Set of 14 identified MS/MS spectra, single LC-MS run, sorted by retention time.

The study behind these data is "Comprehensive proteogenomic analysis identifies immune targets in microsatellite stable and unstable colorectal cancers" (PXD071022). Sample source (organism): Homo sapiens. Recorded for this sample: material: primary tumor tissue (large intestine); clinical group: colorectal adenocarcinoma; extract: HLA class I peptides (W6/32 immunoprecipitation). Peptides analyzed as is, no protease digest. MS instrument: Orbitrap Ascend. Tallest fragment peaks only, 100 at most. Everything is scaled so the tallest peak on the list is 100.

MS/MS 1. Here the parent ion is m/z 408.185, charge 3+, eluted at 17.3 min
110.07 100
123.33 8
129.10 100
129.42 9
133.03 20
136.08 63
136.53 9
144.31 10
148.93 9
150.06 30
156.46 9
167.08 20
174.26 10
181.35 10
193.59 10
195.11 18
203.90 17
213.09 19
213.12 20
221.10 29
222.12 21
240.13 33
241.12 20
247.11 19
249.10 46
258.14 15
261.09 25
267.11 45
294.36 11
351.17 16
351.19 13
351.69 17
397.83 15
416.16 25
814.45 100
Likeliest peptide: KEKEYEHEM [90%]
Chemical formula: C52H79N13O19S; Monoisotopic mass: 1221.5336 Da; Precursor neutral mass: 1221.533 Da
Peak assignments: 110.07 (Imm-H); 136.08 (Imm-Y); 150.06 (y1); 240.13 (b2-18); 241.12 (b2-17); 258.14 (b2); 261.09 (y2-18); 416.16 (y3)

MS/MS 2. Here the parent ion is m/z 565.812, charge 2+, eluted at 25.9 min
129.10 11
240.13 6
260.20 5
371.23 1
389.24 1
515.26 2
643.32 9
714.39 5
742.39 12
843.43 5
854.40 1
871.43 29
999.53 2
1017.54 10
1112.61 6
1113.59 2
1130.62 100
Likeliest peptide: RETQQVEKL [85%] or RTEAANVEKI [10%]
Different peptides fit this precursor.
Chemical formula: C47H83N15O17; Monoisotopic mass: 1129.6091 Da; Precursor neutral mass: 1129.609 Da
Peak assignments (best match): 260.20 (y2); 371.23 (y3-18); 389.24 (y3); 515.26 (b4); 643.32 (b5); 714.39 (a6); 742.39 (b6); 843.43 (a7); 854.40 (b7-17); 871.43 (b7); 999.53 (b8); 1130.62 (precursor)

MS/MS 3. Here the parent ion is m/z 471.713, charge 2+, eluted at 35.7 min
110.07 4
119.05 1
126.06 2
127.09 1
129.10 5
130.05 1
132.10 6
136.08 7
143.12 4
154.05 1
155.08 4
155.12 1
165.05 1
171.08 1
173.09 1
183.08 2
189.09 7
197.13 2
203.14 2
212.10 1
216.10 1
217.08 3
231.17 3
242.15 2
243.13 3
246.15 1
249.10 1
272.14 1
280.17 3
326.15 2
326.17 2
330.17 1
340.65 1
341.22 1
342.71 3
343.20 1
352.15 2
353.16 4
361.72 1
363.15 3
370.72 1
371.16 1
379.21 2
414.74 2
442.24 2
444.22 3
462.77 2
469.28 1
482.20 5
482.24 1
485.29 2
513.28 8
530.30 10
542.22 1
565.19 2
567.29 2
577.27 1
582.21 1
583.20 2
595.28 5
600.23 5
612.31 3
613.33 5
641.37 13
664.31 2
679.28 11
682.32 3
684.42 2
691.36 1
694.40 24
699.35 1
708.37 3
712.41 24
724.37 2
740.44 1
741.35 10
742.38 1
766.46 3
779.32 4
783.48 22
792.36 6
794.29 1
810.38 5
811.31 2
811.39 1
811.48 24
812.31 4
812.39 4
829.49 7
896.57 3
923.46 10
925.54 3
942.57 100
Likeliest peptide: GPSENDPNL [90%]
Chemical formula: C38H59N11O17; Monoisotopic mass: 941.4090 Da; Precursor neutral mass: 941.411 Da
Peak assignments: 127.09 (a2); 132.10 (y1); 155.08 (b2); 246.15 (y2); 326.17 (y3-17); 343.20 (y3); 371.16 (b4); 582.21 (b6-18); 583.20 (b6-17); 600.23 (b6); 794.29 (b8-17); 811.31 (b8)

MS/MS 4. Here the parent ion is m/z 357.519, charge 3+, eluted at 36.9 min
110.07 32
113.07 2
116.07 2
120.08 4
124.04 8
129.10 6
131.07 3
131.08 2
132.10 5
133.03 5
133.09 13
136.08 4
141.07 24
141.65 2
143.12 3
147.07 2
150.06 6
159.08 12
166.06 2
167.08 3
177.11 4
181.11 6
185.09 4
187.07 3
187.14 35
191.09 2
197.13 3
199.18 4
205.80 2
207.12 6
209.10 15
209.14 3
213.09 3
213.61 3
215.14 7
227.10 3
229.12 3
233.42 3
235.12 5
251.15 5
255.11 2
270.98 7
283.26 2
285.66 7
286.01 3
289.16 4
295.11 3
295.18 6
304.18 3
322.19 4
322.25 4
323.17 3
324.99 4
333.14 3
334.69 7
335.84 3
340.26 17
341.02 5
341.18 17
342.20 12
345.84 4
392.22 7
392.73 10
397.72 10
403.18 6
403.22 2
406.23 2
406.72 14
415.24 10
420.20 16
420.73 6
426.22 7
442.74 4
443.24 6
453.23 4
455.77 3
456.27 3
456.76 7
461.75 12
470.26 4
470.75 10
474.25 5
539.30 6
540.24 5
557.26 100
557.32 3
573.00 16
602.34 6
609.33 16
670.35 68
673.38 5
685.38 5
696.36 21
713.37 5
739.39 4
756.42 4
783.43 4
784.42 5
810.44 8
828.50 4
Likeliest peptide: GETLIHNRM [99%]
Chemical formula: C44H75N15O14S; Monoisotopic mass: 1069.5339 Da; Precursor neutral mass: 1069.535 Da
Peak assignments: 110.07 (Imm-H); 150.06 (y1); 159.08 (a2); 187.07 (b2); 392.22 (y6^2+); 403.18 (y3-17); 420.20 (y3); 442.74 (y7^2+); 540.24 (y4-17); 557.26 (y4); 670.35 (y5); 783.43 (y6)
Apparently also in the isolation window: HAIMRSPQM (3+, m/z 357.51): 209.10 (b2); 322.19 (b3); 453.23 (b4); 609.33 (b5); 696.36 (b6)

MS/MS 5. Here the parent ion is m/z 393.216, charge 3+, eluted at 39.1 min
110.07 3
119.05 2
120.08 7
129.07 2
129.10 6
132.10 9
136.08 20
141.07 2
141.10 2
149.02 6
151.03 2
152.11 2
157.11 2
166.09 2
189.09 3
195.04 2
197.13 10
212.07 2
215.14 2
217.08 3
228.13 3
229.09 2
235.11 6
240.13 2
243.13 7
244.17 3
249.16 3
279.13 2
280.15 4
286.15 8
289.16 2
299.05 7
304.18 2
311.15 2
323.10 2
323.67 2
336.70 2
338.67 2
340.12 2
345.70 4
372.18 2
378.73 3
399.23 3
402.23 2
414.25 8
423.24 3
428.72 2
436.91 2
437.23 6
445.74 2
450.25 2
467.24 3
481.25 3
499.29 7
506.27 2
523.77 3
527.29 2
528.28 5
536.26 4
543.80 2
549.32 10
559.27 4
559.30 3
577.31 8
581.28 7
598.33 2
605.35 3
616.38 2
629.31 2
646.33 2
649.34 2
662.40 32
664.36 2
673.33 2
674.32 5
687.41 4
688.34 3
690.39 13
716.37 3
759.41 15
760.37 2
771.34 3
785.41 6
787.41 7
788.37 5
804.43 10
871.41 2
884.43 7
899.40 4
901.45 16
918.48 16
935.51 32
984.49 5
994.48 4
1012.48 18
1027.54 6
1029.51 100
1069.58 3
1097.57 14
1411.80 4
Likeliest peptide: REKYINNQL [99%]
Chemical formula: C51H84N16O16; Monoisotopic mass: 1176.6251 Da; Precursor neutral mass: 1176.626 Da
Peak assignments: 132.10 (y1); 136.08 (Imm-Y); 243.13 (y2-17); 280.15 (b4-18^2+); 286.15 (b2); 289.16 (b4^2+); 336.70 (b5-18^2+); 345.70 (b5^2+); 414.25 (b3); 523.77 (b8^2+); 549.32 (a4); 559.30 (b4-18); 577.31 (b4); 662.40 (a5); 690.39 (b5); 787.41 (b6-17); 804.43 (b6); 901.45 (b7-17); 918.48 (b7); 1029.51 (b8-17)

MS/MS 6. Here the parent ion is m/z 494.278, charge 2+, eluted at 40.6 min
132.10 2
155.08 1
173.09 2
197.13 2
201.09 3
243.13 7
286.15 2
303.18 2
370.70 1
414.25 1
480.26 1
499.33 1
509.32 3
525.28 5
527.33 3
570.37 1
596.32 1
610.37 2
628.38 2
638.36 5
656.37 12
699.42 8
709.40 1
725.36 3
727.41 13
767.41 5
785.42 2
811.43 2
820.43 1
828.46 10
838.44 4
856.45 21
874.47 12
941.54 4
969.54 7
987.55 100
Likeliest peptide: REKIEAEL [98%]
Chemical formula: C42H74N12O15; Monoisotopic mass: 986.5397 Da; Precursor neutral mass: 986.541 Da
Peak assignments: 132.10 (y1); 243.13 (y2-18); 286.15 (b2); 414.25 (b3); 499.33 (a4); 509.32 (b4-18); 527.33 (b4); 628.38 (a5); 638.36 (b5-18); 656.37 (b5); 699.42 (a6); 709.40 (b6-18); 727.41 (b6); 828.46 (a7); 838.44 (b7-18); 856.45 (b7); 987.55 (precursor)

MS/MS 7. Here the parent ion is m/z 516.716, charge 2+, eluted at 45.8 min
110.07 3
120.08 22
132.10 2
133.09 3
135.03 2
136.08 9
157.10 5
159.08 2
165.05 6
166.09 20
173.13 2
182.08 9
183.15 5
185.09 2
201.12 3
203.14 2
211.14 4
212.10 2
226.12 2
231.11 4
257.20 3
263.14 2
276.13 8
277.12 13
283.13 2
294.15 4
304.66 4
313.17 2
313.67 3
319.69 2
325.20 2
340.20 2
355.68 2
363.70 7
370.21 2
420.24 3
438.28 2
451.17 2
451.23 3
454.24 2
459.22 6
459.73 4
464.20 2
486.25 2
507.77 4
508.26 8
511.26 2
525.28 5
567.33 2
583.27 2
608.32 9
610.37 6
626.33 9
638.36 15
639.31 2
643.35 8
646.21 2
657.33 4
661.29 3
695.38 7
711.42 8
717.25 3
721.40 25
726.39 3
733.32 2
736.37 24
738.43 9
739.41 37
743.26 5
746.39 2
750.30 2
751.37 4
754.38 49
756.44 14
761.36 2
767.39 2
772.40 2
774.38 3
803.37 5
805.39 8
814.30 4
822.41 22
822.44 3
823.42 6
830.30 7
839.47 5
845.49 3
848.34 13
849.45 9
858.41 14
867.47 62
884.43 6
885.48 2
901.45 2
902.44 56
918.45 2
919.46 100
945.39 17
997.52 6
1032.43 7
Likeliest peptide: SPDDDYHAL [90%]
Chemical formula: C44H61N11O18; Monoisotopic mass: 1031.4196 Da; Precursor neutral mass: 1031.417 Da
Peak assignments: 110.07 (Imm-H); 132.10 (y1); 136.08 (Imm-Y); 157.10 (a2); 185.09 (b2); 203.14 (y2); 340.20 (y3); 451.17 (b8^2+); 464.20 (y8-18^2+); 733.32 (y6); 830.30 (b7); 848.34 (y7); 945.39 (y8); 1032.43 (precursor)
Apparently also in the isolation window: LPAREATQF (2+, m/z 516.78): 166.09 (y1); 211.14 (b2); 294.15 (y2); 438.28 (b4); 567.33 (b5); 638.36 (b6); 739.41 (b7); 751.37 (y6); 822.41 (y7); 867.47 (b8); 919.46 (y8)

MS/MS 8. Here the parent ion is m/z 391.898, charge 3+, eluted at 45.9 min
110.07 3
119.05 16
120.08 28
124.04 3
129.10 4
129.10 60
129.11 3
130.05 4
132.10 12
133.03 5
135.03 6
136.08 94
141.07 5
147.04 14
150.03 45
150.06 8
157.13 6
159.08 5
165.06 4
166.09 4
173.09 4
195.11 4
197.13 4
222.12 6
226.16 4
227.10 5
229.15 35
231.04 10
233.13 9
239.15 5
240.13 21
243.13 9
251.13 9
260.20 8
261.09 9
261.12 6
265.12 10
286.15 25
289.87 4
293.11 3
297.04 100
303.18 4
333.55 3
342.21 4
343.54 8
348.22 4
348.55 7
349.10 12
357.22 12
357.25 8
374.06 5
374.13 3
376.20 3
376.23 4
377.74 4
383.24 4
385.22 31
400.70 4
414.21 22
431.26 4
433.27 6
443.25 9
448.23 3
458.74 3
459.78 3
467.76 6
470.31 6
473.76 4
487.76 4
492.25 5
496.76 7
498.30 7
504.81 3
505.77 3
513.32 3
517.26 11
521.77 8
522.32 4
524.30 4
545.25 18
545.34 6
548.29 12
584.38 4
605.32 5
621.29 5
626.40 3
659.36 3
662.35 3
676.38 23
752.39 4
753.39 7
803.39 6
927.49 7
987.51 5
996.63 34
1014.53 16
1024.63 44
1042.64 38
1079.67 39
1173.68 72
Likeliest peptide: REVLKRLEM [90%]
Chemical formula: C50H92N16O14S; Monoisotopic mass: 1172.6700 Da; Precursor neutral mass: 1172.672 Da
Peak assignments: 150.06 (y1); 261.09 (y2-18); 286.15 (b2); 357.22 (a3); 383.24 (b6-17^2+); 385.22 (b3); 470.31 (a4); 498.30 (b4); 548.29 (y4); 626.40 (b5); 659.36 (y5-17); 676.38 (y5); 996.63 (a8); 1024.63 (b8); 1173.68 (precursor)

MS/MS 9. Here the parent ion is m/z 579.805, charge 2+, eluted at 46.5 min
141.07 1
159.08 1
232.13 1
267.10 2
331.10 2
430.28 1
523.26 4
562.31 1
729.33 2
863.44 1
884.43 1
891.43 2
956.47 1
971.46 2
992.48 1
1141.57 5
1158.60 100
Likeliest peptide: RQWEEARAL [90%]
Chemical formula: C50H79N17O15; Monoisotopic mass: 1157.5942 Da; Precursor neutral mass: 1157.595 Da
Peak assignments: 430.28 (y4); 729.33 (b5); 956.47 (b7); 1158.60 (precursor)
Apparently also in the isolation window: GESSLRNFTM(+15.99) (2+, m/z 579.27): 267.10 (y2); 884.43 (y7); 891.43 (b8); 971.46 (y8); 992.48 (b9)

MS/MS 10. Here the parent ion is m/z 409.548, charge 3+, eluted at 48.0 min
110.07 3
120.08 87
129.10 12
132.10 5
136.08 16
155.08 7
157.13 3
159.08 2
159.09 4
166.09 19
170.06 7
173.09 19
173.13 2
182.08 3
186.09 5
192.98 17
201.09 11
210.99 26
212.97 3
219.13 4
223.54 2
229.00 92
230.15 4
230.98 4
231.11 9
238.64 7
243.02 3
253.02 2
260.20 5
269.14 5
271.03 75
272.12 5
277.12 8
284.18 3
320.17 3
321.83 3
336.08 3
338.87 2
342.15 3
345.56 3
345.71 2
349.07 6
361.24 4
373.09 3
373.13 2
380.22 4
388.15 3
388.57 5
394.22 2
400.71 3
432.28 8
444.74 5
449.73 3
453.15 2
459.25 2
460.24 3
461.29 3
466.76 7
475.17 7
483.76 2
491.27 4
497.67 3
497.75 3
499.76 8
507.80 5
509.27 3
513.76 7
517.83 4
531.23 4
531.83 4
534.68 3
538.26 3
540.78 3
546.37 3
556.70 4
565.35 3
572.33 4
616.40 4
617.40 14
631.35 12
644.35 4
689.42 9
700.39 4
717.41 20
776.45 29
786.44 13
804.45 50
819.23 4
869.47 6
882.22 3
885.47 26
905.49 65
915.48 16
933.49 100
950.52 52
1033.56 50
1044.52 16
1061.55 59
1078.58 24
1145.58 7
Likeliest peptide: RYRIQSEQF [99%]
Chemical formula: C54H83N17O16; Monoisotopic mass: 1225.6204 Da; Precursor neutral mass: 1225.622 Da
Peak assignments: 120.08 (Imm-F); 136.08 (Imm-Y); 166.09 (y1); 238.64 (b3^2+); 277.12 (y2-17); 320.17 (b2); 459.25 (b3-17); 572.33 (b4-17); 689.42 (a5); 700.39 (b5-17); 717.41 (b5); 776.45 (a6); 786.44 (b6-18); 804.45 (b6); 905.49 (a7); 915.48 (b7-18); 933.49 (b7); 1033.56 (a8); 1044.52 (b8-17); 1061.55 (b8)

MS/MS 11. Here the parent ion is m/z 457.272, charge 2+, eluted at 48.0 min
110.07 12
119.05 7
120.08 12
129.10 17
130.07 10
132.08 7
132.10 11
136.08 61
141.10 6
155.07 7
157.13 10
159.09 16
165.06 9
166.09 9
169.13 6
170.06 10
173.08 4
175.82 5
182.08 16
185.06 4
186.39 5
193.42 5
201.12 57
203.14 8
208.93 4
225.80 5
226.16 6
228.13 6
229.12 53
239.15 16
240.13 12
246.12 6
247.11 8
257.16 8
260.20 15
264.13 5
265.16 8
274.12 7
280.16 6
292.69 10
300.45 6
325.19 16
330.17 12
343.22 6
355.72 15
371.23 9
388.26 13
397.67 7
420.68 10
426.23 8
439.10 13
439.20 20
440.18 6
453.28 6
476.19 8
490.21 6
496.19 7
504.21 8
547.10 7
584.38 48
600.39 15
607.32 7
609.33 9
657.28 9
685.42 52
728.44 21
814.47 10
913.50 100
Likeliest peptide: VETPVQKL [98%]
Chemical formula: C41H72N10O13; Monoisotopic mass: 912.5280 Da; Precursor neutral mass: 912.529 Da
Peak assignments: 132.10 (y1); 201.12 (a2); 229.12 (b2); 260.20 (y2); 292.69 (y5^2+); 325.19 (internal PVQ); 330.17 (b3); 343.22 (y6^2+); 371.23 (y3-17); 388.26 (y3); 426.23 (internal TPVQ); 453.28 (internal PVQK); 584.38 (y5); 685.42 (y6); 814.47 (y7)

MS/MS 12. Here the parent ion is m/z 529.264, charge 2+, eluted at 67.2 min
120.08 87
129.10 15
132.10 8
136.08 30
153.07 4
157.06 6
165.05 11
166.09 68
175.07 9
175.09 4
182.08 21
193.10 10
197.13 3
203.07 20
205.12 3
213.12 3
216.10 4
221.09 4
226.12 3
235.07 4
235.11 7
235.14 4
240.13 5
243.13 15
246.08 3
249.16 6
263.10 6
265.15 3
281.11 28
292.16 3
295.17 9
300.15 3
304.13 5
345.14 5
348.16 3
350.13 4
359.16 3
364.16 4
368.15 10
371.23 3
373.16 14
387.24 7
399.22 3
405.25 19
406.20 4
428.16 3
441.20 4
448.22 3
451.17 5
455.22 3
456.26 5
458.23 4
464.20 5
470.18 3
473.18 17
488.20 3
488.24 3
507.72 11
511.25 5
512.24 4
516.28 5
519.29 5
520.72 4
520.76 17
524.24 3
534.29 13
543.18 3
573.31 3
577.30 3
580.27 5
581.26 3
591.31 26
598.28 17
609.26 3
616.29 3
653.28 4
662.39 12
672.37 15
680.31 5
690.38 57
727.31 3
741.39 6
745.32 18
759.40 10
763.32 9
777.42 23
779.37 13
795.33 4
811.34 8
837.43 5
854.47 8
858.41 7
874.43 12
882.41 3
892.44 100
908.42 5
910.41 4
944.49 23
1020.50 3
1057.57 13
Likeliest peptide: KYIEGVSDF [99%]
Chemical formula: C49H72N10O16; Monoisotopic mass: 1056.5128 Da; Precursor neutral mass: 1056.513 Da
Peak assignments: 120.08 (Imm-F); 136.08 (Imm-Y); 166.09 (y1); 175.07 (internal SD-28); 203.07 (internal SD); 243.13 (internal IE); 263.10 (y2-18); 281.11 (y2); 292.16 (b2); 300.15 (internal IEG); 350.13 (y3-18); 359.16 (internal GVSD); 368.15 (y3); 387.24 (b3-18); 399.22 (internal IEGV); 405.25 (b3); 406.20 (internal YIE); 516.28 (b4-18); 524.24 (y5); 534.29 (b4); 573.31 (b5-18); 591.31 (b5); 653.28 (y6); 662.39 (a6); 672.37 (b6-18); 690.38 (b6); 759.40 (b7-18); 777.42 (b7); 874.43 (b8-18); 892.44 (b8)

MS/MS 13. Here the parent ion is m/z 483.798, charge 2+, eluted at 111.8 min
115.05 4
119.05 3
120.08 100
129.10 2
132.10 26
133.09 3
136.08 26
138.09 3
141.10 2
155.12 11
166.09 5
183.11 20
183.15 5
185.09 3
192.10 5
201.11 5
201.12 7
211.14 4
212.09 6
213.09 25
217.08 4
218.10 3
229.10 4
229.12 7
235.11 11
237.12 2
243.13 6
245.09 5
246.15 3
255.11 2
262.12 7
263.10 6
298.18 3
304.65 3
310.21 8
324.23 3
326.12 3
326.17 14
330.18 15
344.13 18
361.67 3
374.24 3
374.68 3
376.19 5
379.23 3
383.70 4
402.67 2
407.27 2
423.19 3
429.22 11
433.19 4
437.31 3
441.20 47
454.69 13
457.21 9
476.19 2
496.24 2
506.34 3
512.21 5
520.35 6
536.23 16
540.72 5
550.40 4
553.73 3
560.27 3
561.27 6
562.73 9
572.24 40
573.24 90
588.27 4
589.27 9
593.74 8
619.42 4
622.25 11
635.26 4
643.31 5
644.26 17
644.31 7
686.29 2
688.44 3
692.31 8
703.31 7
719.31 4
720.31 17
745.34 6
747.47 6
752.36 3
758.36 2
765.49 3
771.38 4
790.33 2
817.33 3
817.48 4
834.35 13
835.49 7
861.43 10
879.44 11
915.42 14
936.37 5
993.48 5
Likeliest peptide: IPVPIVSEL [90%]
Chemical formula: C46H79N9O13; Monoisotopic mass: 965.5797 Da; Precursor neutral mass: 965.581 Da
Peak assignments: 132.10 (y1); 183.15 (a2); 211.14 (b2); 243.13 (y2-18); 310.21 (b3); 407.27 (b4); 520.35 (b5); 619.42 (b6); 688.44 (b7-18); 817.48 (b8-18); 835.49 (b8)

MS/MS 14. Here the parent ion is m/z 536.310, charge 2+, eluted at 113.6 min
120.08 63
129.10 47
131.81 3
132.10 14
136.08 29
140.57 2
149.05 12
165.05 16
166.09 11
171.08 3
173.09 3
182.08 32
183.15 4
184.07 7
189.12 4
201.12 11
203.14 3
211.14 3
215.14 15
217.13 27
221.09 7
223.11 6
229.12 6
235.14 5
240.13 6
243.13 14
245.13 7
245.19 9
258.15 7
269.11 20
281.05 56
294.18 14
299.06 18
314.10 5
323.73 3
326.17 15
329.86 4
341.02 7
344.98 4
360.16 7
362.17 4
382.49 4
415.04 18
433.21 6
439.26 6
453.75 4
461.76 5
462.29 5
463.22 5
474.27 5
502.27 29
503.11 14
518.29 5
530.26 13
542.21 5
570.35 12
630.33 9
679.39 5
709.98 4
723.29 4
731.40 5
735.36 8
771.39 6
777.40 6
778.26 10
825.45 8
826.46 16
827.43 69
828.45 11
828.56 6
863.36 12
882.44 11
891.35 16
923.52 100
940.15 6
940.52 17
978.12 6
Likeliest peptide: KEMIPLDLL [95%]
Chemical formula: C49H86N10O14S; Monoisotopic mass: 1070.6046 Da; Precursor neutral mass: 1070.605 Da
Peak assignments: 132.10 (y1); 240.13 (b2-18); 245.19 (y2); 258.15 (b2); 461.76 (b8-18^2+); 474.27 (a4); 502.27 (b4); 570.35 (y5); 827.43 (b7); 940.52 (b8)